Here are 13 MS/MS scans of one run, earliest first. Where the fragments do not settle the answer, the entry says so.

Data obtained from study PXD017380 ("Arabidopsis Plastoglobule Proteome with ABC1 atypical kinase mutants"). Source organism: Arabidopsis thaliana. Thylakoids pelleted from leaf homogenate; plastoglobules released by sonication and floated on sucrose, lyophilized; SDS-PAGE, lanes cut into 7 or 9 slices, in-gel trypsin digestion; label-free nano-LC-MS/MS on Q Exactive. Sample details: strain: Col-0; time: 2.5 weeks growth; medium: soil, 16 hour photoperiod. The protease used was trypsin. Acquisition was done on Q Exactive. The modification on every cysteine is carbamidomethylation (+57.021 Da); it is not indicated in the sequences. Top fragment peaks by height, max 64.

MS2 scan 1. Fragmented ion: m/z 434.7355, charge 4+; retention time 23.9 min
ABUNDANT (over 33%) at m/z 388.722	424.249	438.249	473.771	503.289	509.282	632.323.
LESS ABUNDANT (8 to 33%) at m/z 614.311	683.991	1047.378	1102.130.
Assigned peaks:
503.289  y4
632.323  y5 +E
438.249  b7²⁺
473.771  b8²⁺ +A
509.282  b9²⁺ +A
614.311  y5-H2O
Matches:
#1 HKPIHYVAASEDLQK - 90%
Modifications: none | Explained intensity: 65% | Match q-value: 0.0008

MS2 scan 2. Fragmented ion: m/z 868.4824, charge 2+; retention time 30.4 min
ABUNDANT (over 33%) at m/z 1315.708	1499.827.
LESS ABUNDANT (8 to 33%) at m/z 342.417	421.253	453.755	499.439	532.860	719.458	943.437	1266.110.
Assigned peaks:
1315.708  y11
1499.827  y13 +AI
421.253  b4
Matches:
#1 VHAILTYNEANHLIK - 60%
#2 another sequence or form - 40%

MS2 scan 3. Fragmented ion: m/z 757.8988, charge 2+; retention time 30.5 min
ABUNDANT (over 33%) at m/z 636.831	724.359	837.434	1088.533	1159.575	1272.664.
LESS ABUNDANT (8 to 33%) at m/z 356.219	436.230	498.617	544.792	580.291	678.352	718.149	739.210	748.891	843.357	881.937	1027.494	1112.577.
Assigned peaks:
724.359  y6
837.434  y7 +L
1088.533  y10 +GGH
1159.575  y11 +A
580.291  y11²⁺
1272.664  y12 +L
636.831  y12²⁺
356.219  b3 +EIL
678.352  b7
748.891  precursor-H2O²⁺
Matches:
#1 EILAGGHLGYEEVK - 90%
Modifications: none | Explained intensity: 75% | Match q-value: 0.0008

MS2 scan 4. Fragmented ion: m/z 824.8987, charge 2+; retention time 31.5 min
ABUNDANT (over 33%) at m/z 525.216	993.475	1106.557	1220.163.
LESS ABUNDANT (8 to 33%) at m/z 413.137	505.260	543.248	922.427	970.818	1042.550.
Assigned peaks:
505.260  y5
922.427  y9
993.475  y10 +A
1106.557  y11 +L
543.248  b5
413.137  b4-NH3
Matches:
#1 QGDEILAVNGM(ox)DVSGK - 90%
Modifications: oxidation on M11 | Explained intensity: 66% | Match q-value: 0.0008

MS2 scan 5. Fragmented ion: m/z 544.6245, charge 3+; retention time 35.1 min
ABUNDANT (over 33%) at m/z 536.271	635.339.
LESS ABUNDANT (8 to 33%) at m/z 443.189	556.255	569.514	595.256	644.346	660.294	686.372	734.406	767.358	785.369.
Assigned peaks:
536.271  y4
635.339  y5 +V
734.406  y6 +V
785.369  b7
767.358  b7-H2O
Matches:
#1 IQTPTDEIVVPYEK - 90%
Modifications: none | Explained intensity: 69% | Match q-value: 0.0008

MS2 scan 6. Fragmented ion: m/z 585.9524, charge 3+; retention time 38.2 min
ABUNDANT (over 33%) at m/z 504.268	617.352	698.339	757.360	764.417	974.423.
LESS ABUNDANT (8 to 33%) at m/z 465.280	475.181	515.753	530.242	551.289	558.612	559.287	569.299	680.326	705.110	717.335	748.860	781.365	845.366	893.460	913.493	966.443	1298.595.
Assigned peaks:
504.268  y4
617.352  y5 +L
764.417  y6 +F
893.460  y7 +E
1298.595  y10 +EEM(ox)
757.360  y12²⁺ +SK
569.299  b5-H2O
698.339  b6-H2O
845.366  b7-H2O
974.423  b8-H2O
Matches:
#1 ELSKEEM(ox)EFLDEIK - 90%
Modifications: oxidation on M7 | Explained intensity: 63% | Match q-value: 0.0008

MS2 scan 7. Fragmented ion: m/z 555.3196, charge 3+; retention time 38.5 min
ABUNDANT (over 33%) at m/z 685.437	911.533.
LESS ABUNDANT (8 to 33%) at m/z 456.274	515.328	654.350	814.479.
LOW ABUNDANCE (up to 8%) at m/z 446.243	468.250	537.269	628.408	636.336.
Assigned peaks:
515.328  y5
628.408  y6 +L
685.437  y7 +G
814.479  y8 +E
911.533  y9 +P
456.274  y9²⁺
654.350  b7
537.269  b6-H2O
636.336  b7-H2O
Matches:
#1 SVAEPAVVPEGLGLVAR - 90%
Modifications: none | Explained intensity: 96% | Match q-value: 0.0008

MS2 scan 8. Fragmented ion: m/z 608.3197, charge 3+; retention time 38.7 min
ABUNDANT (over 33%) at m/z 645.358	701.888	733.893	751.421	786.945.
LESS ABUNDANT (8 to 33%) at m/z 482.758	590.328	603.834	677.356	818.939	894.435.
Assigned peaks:
482.758  y7²⁺
603.834  y9²⁺ +IE
677.356  y10²⁺ +M(ox)
733.893  y11²⁺ +L
818.939  y13²⁺ +AV
786.945  y13-CH4SO²⁺
Matches:
#1 DAAVLM(ox)IEYIDEIRR - 90%
Modifications: oxidation on M6 | Explained intensity: 50% | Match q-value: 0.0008

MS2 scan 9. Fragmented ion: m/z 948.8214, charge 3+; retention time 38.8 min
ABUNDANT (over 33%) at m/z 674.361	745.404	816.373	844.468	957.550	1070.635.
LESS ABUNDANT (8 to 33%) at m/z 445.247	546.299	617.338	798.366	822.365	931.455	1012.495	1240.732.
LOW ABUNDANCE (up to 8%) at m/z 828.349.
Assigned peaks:
445.247  y5
546.299  y6 +T
617.338  y7 +A
674.361  y8 +G
745.404  y9 +A
844.468  y10 +V
957.550  y11 +L
1070.635  y12 +I
1240.732  y14 +GI
816.373  b8
1012.495  b10 +PV
798.366  b8-H2O
Matches:
#1 LTNGATEEPVAEM(ox)GTSGIILVAGATGGVGR - 90%
Modifications: oxidation on M13 | Explained intensity: 94% | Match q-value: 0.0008

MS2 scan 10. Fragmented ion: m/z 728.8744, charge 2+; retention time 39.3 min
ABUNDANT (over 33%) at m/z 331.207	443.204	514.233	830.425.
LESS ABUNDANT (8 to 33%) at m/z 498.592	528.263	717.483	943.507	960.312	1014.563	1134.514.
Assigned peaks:
830.425  y8
943.507  y9 +I
1014.563  y10 +A
443.204  b4
514.233  b5 +A
Matches:
#1 (pyro)-QAIM(ox)AIGVDDIPSK - 60%
#2 another sequence or form - 40%

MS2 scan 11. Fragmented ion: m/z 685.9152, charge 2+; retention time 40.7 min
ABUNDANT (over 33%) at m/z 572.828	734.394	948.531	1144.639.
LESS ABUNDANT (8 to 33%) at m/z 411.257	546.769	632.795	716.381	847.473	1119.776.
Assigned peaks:
734.394  y6
847.473  y7 +L
948.531  y8 +T
1144.639  y10 +PV
572.828  y10²⁺
411.257  int(IPVT)
Matches:
#1 LIPVTLGQVFQR - 90%
Modifications: none | Explained intensity: 81% | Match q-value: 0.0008

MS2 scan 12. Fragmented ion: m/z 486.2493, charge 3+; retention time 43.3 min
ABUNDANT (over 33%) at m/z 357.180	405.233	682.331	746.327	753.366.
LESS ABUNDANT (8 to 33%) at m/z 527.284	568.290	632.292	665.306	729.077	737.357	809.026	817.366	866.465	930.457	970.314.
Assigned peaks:
632.292  y4
746.327  y5 +N
817.366  y6 +A
930.457  y7 +L
527.284  b5
568.290  y4-CH4SO
682.331  y5-CH4SO
753.366  y6-CH4SO
357.180  int(LDQ)
Matches:
#1 AVLDQLANYFM(ox)R - 90%
Modifications: oxidation on M11 | Explained intensity: 72% | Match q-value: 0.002

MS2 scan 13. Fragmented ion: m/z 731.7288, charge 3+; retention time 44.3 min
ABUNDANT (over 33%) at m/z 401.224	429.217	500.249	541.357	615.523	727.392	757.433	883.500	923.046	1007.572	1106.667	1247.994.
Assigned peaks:
757.433  y7
1007.572  y9 +HL
429.217  b4
500.249  b5 +A
Matches:
#1 (pyro)-QAFVAIQSCVVHLQNVGLAR - 60%
#2 another sequence or form - 40%